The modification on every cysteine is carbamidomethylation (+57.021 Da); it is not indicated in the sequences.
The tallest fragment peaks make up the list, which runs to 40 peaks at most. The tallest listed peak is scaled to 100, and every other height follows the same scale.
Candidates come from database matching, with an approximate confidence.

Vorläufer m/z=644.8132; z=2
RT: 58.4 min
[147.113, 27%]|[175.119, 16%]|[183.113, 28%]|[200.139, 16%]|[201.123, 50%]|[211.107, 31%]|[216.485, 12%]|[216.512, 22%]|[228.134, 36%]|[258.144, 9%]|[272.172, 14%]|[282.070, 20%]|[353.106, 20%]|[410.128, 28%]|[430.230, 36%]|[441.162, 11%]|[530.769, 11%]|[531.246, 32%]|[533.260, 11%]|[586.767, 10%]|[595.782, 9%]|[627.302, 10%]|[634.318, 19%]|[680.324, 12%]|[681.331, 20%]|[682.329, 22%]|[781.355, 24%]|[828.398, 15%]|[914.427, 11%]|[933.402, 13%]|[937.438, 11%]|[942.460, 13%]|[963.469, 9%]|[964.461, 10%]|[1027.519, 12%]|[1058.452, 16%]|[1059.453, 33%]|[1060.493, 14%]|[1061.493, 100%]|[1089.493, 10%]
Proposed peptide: DPLSEITEQEK
Certainty: very likely
Molecular formula: C54H89N13O23
Precursor mass error: -5.9 ppm
Explained intensity: 7%
Cleavages seen: 3 of 10
Organism: Bos taurus
Precursor neutral mass: 1287.612 Da
Peak identities: 147.113 (y1), 533.260 (y4), 963.469 (y8), 258.144 (y2-H2O)

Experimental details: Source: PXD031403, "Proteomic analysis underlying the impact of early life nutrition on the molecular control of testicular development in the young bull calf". Species of origin: Bos taurus. Sample details: material: testes parenchyma. Peptides were generated by digestion with trypsin. Acquired on Q Exactive with HCD.